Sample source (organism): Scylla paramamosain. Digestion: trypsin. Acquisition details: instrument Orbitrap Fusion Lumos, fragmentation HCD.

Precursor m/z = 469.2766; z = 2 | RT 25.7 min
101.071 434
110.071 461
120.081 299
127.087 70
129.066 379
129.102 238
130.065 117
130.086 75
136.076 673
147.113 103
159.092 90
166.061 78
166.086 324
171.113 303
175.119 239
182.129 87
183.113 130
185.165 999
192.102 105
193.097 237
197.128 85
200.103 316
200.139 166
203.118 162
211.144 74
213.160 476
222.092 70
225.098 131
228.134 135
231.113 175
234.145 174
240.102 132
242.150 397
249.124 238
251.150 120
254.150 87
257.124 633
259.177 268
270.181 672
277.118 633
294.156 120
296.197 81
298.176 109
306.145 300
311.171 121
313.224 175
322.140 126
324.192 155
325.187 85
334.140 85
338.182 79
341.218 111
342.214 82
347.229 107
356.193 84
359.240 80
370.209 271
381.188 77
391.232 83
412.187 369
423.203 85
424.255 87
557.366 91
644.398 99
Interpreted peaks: 147.113: y1 | 234.145: y2 | 347.229: y3 | 557.366: y5 | 644.398: y6 | 391.232: y7 2+ | 294.156: b2 | 381.188: b3 | 130.086: y1-NH3 | 270.181: y5-H2O 2+ | 129.102: a1 | 110.071: imm H
Candidate: (carb)-IHSPILSK
Probability: 70%